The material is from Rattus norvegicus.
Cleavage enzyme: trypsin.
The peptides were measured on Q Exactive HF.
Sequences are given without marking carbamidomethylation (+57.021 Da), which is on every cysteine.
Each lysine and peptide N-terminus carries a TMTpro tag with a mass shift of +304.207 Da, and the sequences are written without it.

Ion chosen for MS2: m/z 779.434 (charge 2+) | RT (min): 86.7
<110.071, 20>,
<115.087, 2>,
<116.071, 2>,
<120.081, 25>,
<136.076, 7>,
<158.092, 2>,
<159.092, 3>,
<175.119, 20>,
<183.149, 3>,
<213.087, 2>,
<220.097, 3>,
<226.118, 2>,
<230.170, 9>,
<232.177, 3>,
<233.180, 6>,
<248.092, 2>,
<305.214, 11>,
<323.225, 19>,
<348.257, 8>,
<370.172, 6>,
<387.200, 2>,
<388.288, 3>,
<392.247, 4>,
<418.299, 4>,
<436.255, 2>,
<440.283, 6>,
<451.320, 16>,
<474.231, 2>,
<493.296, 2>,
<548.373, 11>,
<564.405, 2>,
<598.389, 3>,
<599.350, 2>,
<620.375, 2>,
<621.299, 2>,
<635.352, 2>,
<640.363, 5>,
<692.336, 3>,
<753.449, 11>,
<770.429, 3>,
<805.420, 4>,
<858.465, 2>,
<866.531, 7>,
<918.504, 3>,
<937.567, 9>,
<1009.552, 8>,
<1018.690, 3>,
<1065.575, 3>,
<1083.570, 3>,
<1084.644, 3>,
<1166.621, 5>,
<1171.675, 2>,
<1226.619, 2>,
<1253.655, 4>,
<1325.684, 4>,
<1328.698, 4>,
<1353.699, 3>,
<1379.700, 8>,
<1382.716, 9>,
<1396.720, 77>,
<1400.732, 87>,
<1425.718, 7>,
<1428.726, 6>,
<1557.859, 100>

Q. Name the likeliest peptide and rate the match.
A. STFLLAFSPDR
Assignment confidence: 99%
Other candidates: n/a

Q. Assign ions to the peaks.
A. 120.081 = immonium F, 158.092 = y1-NH3, 175.119 = y1, 305.214 = whole tag, 370.172 = y3-NH3, 387.200 = y3, 392.247 = b1, 474.231 = y4, 493.296 = b2, 621.299 = y5, 640.363 = b3, 692.336 = y6, 753.449 = b4, 770.429 = precursor-H2O^2+, 805.420 = y7, 866.531 = b5, 918.504 = y8, 937.567 = b6, 1065.575 = y9, 1084.644 = b7, 1166.621 = y10, 1171.675 = b8, 1557.859 = precursor

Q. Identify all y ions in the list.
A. y1, y3, y4, y5, y6, y7, y8, y9 and y10.